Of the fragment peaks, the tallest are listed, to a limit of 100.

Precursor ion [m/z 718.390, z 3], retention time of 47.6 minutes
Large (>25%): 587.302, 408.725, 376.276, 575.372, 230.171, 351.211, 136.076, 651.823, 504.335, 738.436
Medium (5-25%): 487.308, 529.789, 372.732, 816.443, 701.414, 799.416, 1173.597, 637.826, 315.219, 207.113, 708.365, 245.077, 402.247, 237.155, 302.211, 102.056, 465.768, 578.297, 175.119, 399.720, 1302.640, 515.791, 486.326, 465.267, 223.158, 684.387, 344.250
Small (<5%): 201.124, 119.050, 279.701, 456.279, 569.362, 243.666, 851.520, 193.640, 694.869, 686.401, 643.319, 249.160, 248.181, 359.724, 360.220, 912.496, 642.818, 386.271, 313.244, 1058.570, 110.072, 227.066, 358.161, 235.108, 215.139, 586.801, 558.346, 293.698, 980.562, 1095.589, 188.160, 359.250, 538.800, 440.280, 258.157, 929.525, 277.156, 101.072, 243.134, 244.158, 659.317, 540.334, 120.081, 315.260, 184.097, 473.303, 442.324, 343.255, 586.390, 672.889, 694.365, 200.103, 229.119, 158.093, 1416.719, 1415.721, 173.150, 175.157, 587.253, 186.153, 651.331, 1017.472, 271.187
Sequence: none found
Neutral mass: 2152.148 Da

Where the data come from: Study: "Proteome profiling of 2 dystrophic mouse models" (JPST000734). The biological material was derived from Mus musculus. Experimental condition: strain: C57BL/6 background; material: tibialis anterior muscle; health: mixed: healthy and Duchenne muscular dystrophy models; time: 80 weeks of age; multiplexed genotypes: wild type, mdx, mdx52 (3 mice each); fraction: IEF fraction 27. The protease here was trypsin. Instrument: Q Exactive (fragmentation by HCD).